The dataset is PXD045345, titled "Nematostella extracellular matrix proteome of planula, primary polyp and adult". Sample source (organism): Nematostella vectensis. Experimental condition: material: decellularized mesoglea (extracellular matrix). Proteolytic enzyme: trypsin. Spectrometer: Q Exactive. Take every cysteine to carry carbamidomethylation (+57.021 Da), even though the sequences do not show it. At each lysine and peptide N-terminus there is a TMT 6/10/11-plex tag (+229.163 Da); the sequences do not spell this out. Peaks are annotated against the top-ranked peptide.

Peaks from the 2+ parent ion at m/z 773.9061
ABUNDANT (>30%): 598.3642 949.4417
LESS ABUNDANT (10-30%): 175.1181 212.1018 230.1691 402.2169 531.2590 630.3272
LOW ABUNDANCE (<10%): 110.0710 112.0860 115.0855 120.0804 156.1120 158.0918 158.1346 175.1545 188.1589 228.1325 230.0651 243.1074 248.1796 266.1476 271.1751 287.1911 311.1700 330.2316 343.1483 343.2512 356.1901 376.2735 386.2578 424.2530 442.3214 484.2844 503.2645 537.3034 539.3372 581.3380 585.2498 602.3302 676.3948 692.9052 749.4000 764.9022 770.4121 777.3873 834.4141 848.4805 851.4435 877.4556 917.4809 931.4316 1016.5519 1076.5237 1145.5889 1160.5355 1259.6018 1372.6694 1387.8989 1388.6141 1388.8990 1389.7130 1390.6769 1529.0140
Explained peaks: 112.0860 [imm R-NH3], 120.0804 [imm F], 158.0918 [y1-NH3], 175.1181 [y1], 212.1018 [int. PN], 230.1691 [cleaved tag], 271.1751 [y2-NH3], 287.1911 [b1], 311.1700 [int. PNV], 402.2169 [b2], 424.2530 [int. PNVL], 484.2844 [y4-NH3], 503.2645 [a3], 531.2590 [b3], 581.3380 [y5-NH3], 598.3642 [y5], 602.3302 [a4], 630.3272 [b4], 749.4000 [a5], 764.9022 [precursor-H2O 2+], 770.4121 [y7], 777.3873 [b5], 834.4141 [b6], 917.4809 [y8], 931.4316 [b7-H2O], 949.4417 [b7], 1016.5519 [y9], 1145.5889 [y10], 1160.5355 [b9], 1259.6018 [b10]
Sequences that fit:
1. GDEVFGDPNVLR [99%]
PTMs: only the fixed ones | Formula: C65[13C]4H108N17[15N]O22 | Calculated monoisotopic mass: 1545.7990 Da | Matched intensity: 78% | Bond coverage: 10 of 11 | Protein match: Laminin subunit gamma-1 (NEMVEDRAFT_v1g119462, A7SIF3) | Taxon: Nematostella vectensis | Observed mass: 1545.798 Da | Order taken from the database: P8-N9